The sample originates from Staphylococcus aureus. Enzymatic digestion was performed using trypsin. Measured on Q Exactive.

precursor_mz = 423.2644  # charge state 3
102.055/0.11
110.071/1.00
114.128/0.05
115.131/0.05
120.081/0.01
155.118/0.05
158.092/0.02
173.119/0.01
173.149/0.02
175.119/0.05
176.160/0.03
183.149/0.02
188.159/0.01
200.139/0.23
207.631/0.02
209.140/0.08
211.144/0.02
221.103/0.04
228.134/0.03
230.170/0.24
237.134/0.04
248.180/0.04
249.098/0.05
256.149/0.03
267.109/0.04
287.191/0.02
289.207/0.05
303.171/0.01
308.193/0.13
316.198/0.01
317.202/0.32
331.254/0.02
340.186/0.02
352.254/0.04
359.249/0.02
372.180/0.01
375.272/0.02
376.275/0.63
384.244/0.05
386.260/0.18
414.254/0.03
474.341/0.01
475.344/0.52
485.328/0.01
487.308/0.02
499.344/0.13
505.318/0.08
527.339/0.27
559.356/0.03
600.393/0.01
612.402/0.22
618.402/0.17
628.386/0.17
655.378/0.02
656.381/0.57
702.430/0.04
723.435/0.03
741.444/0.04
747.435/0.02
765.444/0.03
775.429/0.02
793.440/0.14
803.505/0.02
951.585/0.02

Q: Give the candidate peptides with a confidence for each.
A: [TMT6plex]-SPLEHVK[TMT6plex]
Confidence in the match: very high, 99%

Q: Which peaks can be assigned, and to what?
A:
- 102.055: immonium E
- 110.071: immonium H
- 183.149: internal-PL-CO
- 209.140: internal-HV-CO
- 211.144: internal-PL
- 230.170: whole tag
- 237.134: internal-HV
- 249.098: internal-EH-H2O
- 267.109: internal-EH
- 289.207: a1
- 317.202: b1
- 340.186: internal-PLE
- 359.249: y1-NH3
- 376.275: y1
- 386.260: a2
- 414.254: b2
- 475.344: y2
- 499.344: a3
- 527.339: b3
- 612.402: y3
- 628.386: a4
- 656.381: b4
- 723.435: y4-H2O
- 741.444: y4
- 765.444: a5
- 775.429: b5-H2O
- 793.440: b5
- 951.585: y6

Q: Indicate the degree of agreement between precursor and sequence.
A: The calculated value is m/z 423.2640, and the resulting error is +0.9 ppm.

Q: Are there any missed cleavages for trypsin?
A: Zero.

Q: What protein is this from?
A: Protein DltD (dltD, A0A6G4N437), residues 221 to 227 (not unique: other genes encoding it, 2).

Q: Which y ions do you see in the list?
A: y1, y2, y3, y4 and y6.